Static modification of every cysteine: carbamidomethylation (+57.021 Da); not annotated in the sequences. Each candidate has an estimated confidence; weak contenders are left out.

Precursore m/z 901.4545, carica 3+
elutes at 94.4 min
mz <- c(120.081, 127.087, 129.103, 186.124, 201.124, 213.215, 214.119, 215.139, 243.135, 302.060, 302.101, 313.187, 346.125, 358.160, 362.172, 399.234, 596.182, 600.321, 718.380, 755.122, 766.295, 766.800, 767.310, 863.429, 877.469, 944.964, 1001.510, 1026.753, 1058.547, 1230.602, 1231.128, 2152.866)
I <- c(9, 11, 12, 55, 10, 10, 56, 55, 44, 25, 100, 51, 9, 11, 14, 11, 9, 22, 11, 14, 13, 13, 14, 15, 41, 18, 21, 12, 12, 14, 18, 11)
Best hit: LEDTELIYGILIDKDM(ox)SHPQMPK
Confidence: strong
Runners-up: -
Modified residues: oxidation on M16 | Chemical formula: C119H192N28O39S2 | Calculated mass: 2701.3343 Da | Mass error: +2.7 ppm | Measured neutral mass: 2701.342 Da | Order taken from the database: L1-E2, T4-L6, G9-H18, P19-K23
Interpreted peaks:
129.103,y1-H2O
215.139,a2
243.135,b2
346.125,internal EDT
358.160,b3
600.321,y5
863.429,y15++
944.964,y16++
1001.510,y17++
1230.602,y21++

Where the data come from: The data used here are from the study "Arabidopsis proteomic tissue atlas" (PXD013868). This sample is of Arabidopsis thaliana origin. Proteins were cut into peptides with trypsin. Fragmentation by HCD; spectra measured on Q Exactive HF.